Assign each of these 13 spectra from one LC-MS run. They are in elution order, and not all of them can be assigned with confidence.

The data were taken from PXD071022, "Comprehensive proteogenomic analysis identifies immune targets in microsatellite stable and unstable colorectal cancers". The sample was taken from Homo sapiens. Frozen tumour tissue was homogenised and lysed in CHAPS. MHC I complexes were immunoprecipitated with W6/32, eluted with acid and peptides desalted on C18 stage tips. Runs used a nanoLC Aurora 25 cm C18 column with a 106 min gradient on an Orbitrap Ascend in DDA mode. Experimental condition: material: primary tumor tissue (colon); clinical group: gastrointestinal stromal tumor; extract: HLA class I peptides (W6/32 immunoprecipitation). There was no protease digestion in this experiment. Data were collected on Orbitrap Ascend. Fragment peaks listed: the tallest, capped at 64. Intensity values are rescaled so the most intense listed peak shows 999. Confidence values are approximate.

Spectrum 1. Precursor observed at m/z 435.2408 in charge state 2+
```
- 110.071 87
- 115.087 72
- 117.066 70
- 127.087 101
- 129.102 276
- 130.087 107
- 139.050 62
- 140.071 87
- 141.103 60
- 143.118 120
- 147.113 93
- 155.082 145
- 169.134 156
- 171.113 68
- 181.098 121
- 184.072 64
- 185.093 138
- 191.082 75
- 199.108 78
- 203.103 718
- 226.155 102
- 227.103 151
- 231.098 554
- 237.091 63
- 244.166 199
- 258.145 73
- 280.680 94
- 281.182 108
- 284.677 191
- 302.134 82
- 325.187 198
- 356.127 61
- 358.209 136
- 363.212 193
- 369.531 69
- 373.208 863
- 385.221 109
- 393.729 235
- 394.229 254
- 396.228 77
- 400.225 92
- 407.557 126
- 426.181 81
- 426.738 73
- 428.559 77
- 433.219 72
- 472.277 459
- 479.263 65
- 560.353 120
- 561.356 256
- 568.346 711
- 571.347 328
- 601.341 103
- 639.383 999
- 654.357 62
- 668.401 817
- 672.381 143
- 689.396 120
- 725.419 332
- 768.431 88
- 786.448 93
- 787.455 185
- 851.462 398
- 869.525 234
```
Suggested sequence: TEAPLNPK
Conf.: 0.95
Matched intensity: 36%
Measured neutral mass: 868.467 Da
Residues the ladder does not order: P4-L5
Assignments:
  639.383 y6
  203.103 a2
  568.346 y5
  231.098 b2
  129.102 y1-H2O
  244.166 y2
  325.187 internal-PLN
  284.677 y5++
  358.209 y3
  130.087 y1-NH3
  226.155 y2-H2O
  147.113 y1
  768.431 y7
  302.134 b3

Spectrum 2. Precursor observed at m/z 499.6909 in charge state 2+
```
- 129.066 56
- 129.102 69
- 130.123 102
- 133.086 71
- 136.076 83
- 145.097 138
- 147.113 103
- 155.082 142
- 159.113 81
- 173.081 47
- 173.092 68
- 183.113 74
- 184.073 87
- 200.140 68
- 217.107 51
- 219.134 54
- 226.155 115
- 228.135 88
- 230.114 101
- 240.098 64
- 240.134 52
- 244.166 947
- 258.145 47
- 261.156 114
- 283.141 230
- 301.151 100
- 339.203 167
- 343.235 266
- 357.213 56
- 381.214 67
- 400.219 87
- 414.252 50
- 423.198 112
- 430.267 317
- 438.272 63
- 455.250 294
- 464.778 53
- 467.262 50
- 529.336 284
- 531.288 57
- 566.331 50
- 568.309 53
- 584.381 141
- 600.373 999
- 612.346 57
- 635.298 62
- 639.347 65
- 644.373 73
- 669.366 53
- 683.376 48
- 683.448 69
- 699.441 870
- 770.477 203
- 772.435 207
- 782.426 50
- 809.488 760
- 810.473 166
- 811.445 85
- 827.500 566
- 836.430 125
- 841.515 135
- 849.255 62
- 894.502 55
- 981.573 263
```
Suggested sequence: no peptide assigned
Measured neutral mass: 997.367 Da
Some peaks fit a peptide that may have been co-isolated: GTASVLQPVK, charge 2, m/z 500.30; its peaks: y1 147.113, b3 230.114, y3 343.235, y5 584.381, y6 683.448, y7 770.477, y8 841.515

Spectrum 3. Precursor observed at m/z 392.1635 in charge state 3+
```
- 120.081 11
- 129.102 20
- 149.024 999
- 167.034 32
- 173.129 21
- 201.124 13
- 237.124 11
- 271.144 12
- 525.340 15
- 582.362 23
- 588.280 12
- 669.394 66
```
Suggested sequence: not identified
Measured neutral mass: 1173.469 Da

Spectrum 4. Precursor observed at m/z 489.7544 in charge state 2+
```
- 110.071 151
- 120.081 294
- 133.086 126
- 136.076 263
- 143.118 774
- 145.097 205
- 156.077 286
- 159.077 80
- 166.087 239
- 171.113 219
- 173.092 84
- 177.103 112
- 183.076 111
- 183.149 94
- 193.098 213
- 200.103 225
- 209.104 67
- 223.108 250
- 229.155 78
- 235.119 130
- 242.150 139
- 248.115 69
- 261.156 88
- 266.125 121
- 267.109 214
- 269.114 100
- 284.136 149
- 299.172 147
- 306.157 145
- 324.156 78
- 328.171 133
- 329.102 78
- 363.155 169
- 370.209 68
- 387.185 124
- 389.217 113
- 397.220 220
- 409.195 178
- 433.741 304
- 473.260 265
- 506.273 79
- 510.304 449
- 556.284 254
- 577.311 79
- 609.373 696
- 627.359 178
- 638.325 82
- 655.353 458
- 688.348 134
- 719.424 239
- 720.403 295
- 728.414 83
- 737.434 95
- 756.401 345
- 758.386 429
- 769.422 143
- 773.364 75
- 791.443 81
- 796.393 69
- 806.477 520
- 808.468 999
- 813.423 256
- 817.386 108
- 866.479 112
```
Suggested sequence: RLDNGVTGF
Conf.: 0.80
Measured neutral mass: 977.494 Da
Assignments:
  655.353 b6
  756.401 b7
  120.081 imm F
  813.423 b8
  556.284 b5
  223.108 y2
  166.087 y1
  627.359 a6
  638.325 b6-NH3
  324.156 y3
  796.393 b8-NH3

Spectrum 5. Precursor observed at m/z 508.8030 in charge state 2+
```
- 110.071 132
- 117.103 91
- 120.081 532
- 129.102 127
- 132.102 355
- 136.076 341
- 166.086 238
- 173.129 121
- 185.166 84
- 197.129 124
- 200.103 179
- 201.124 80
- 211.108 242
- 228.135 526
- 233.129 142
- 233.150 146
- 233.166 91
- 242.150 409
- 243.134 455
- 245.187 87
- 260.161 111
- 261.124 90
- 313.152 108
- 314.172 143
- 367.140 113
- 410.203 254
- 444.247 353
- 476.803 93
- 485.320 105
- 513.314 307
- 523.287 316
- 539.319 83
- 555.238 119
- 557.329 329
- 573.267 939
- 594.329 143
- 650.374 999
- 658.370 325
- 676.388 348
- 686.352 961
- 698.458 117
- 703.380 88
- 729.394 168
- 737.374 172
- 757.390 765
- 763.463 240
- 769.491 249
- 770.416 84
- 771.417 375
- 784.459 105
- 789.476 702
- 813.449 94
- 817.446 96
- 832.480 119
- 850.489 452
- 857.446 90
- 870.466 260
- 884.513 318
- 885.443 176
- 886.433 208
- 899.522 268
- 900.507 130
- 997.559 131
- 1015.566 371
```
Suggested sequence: VQISDKITI
Conf.: 0.90
Matched intensity: 17%
Source protein: Mitochondrial disaggregase (CLPB, Q9H078)
Protein positions: 528-536
Measured neutral mass: 1015.591 Da
Residues the ladder does not order: V1-Q2, S4-I7
Assignments:
  789.476 y7
  228.135 b2
  132.102 y1
  676.388 y6
  899.522 y8-H2O
  211.108 b2-NH3
  233.150 y2
  900.507 y8-NH3
  784.459 b7

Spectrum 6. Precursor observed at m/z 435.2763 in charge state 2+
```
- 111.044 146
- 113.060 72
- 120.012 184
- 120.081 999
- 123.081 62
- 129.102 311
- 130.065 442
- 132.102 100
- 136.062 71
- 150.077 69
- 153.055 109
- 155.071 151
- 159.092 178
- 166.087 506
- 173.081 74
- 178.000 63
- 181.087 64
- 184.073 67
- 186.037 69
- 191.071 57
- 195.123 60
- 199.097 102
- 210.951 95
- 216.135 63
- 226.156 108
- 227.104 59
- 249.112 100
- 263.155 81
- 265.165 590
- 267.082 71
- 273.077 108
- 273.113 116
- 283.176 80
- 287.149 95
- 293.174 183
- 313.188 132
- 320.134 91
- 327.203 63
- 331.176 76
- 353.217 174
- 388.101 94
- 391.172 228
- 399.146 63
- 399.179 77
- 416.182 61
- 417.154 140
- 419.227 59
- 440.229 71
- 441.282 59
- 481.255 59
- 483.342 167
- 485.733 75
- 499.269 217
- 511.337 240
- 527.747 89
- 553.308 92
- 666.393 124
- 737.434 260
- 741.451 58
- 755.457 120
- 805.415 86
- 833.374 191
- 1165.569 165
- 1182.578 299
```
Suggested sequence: not identified
Measured neutral mass: 868.538 Da

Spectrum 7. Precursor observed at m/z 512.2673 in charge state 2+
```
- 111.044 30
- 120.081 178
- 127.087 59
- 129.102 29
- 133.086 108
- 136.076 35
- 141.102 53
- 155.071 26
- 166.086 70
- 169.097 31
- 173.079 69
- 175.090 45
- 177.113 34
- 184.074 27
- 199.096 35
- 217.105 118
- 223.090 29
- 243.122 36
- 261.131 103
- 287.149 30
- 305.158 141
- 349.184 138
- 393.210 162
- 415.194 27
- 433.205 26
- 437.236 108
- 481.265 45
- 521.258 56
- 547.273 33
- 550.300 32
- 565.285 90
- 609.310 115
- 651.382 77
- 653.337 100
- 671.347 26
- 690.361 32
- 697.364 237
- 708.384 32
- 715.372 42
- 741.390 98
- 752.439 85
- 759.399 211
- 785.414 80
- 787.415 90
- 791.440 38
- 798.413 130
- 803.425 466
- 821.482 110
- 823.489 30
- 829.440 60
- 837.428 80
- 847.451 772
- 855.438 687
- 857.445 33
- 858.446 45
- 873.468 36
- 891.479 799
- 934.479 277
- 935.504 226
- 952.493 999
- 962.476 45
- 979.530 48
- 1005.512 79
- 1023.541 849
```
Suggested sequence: APGTFRVEF
Conf.: 0.95
Matched intensity: 33%
Source protein: E3 ubiquitin-protein ligase DTX3L (DTX3L, Q8TDB6)
Protein positions: 50-58
Measured neutral mass: 1022.520 Da
Residues the ladder does not order: R6-E8
Assignments:
  952.493 y8
  855.438 y7
  934.479 y8-H2O
  697.364 y5
  120.081 imm F
  349.184 y5++
  798.413 y6
  837.428 y7-H2O
  166.086 y1
  141.102 a2
  858.446 b8
  550.300 y4
  169.097 b2

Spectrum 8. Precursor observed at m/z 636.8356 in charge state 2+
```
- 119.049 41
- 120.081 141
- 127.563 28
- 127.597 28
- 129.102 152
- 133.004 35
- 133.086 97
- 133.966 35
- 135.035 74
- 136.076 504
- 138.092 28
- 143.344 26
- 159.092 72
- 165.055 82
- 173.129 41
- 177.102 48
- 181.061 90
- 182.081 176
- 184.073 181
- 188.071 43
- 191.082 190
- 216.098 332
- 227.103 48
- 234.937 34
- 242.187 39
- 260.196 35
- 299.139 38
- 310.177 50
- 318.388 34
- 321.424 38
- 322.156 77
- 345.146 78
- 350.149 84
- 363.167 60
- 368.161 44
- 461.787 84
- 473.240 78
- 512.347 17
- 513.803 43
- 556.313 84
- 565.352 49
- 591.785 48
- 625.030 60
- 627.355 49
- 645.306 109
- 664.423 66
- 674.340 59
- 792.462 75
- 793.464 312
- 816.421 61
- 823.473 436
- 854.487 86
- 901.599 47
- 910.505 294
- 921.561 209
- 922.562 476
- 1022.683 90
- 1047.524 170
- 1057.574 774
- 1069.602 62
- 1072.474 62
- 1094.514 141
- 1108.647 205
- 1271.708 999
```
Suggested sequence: SQFSPAVFVYK
Conf.: 0.95
Matched intensity: 34%
Measured neutral mass: 1271.657 Da
Residues the ladder does not order: S1-Q2, P5-V7, F8-V9, Y10-K11
Assignments:
  1057.574 y9
  136.076 imm Y
  823.473 y7
  216.098 b2
  910.505 y8
  129.102 y1-H2O
  120.081 imm F
  556.313 y4
  363.167 b3
  310.177 y2

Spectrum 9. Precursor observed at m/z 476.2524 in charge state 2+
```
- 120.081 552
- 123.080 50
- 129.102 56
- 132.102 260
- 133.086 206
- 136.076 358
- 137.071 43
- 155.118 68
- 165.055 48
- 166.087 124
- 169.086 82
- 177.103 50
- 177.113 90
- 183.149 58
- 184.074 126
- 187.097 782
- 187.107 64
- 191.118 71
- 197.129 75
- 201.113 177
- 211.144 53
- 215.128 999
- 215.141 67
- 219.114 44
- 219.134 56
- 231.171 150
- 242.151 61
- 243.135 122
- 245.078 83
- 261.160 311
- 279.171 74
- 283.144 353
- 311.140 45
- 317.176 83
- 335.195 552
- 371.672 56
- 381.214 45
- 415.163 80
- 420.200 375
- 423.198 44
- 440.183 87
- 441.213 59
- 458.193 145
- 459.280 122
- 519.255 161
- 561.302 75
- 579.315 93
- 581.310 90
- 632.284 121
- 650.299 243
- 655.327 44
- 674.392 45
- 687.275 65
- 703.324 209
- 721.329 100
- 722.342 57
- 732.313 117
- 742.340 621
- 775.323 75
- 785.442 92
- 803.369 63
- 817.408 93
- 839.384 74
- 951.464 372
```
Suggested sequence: FAATQMAVL
Conf.: 0.95
Matched intensity: 20%
Source protein: Trinucleotide repeat-containing gene 18 protein (TNRC18, O15417)
Protein positions: 518-526
Measured neutral mass: 950.490 Da
Residues the ladder does not order: F1-A2, A3-T4
Assignments:
  120.081 imm F
  132.102 y1
  650.299 b6
  703.324 b7-H2O
  519.255 b5
  231.171 y2
  632.284 b6-H2O
  721.329 b7
  561.302 y5
  191.118 a2
  803.369 b8-NH3
  219.114 b2

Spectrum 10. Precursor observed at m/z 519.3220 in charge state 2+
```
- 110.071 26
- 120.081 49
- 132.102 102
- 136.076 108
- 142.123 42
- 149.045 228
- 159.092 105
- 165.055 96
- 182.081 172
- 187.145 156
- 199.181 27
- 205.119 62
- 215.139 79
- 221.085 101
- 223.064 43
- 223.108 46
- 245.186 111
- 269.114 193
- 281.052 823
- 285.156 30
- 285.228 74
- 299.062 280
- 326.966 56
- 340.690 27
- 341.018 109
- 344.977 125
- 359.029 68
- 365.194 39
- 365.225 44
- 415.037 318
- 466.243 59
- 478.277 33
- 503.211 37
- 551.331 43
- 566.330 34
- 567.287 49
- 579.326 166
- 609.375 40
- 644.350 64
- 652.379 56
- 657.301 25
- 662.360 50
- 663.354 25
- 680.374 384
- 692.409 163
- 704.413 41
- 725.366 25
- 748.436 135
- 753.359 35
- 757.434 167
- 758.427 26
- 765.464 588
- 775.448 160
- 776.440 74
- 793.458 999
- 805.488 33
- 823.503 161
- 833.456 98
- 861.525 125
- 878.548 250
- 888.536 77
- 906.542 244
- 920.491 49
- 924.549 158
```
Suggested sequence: ITTLHNLLL
Conf.: 0.98
Matched intensity: 46%
Measured neutral mass: 1036.629 Da
Residues the ladder does not order: T3-L4
Assignments:
  793.458 b7
  765.464 a7
  680.374 b6
  878.548 a8
  906.542 b8
  823.503 y7
  775.448 b7-H2O
  924.549 y8
  187.145 a2
  245.186 y2
  132.102 y1
  215.139 b2
  888.536 b8-H2O
  466.243 internal-TLHN
  652.379 a6
  662.360 b6-H2O
  609.375 y5
  365.194 internal-LHN
  566.330 b5
  805.488 y7-H2O
  478.277 internal-LHNL
  340.690 b6++
  110.071 imm H

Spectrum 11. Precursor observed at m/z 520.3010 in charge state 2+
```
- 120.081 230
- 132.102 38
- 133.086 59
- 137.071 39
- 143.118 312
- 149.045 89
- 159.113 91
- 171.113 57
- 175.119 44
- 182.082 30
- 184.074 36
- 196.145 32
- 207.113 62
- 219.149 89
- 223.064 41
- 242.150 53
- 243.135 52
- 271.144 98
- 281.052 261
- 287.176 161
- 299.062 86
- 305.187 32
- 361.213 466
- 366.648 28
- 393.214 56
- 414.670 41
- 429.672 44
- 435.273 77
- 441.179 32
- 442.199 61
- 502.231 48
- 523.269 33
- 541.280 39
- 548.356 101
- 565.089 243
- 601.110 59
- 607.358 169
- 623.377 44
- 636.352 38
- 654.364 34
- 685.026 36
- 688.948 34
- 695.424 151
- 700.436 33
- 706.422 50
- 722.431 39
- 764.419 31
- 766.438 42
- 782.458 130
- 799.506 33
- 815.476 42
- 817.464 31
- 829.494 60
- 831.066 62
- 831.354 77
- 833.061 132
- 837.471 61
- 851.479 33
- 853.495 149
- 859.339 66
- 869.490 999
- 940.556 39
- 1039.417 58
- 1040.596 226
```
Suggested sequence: AVSSFIFLR
Conf.: 0.98
Matched intensity: 34%
Source protein: Ras GTPase-activating protein 3 (RASA3, Q14644)
Protein positions: 477-485
Measured neutral mass: 1038.587 Da
Residues the ladder does not order: A1-V2, F7-L8
Assignments:
  869.490 y7
  143.118 a2
  120.081 imm F
  695.424 y5
  782.458 y6
  548.356 y4
  435.273 y3
  171.113 b2
  175.119 y1
  851.479 y7-H2O

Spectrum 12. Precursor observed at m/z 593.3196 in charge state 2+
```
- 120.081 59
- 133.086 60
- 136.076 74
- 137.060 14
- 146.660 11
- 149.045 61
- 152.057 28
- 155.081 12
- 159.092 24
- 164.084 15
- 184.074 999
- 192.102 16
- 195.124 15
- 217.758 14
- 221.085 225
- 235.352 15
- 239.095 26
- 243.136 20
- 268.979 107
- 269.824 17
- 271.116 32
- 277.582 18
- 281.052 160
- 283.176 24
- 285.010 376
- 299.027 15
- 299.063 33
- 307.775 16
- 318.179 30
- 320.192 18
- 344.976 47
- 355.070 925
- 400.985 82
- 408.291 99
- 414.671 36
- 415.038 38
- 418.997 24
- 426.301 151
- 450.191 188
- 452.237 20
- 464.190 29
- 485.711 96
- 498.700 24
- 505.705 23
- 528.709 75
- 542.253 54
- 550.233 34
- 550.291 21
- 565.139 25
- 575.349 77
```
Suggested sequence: no confident match
Measured neutral mass: 1184.625 Da

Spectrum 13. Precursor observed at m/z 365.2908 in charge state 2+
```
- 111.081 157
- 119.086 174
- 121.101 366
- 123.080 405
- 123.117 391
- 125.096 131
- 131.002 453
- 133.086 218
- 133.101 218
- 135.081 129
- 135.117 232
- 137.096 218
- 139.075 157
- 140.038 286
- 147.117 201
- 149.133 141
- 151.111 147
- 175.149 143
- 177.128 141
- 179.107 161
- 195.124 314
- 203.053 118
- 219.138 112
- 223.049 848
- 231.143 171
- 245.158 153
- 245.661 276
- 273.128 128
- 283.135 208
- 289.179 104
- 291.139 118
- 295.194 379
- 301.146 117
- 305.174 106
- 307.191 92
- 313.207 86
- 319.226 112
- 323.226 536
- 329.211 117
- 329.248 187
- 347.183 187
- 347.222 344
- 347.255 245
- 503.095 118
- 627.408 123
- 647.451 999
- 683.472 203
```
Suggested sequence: no confident match
Measured neutral mass: 728.567 Da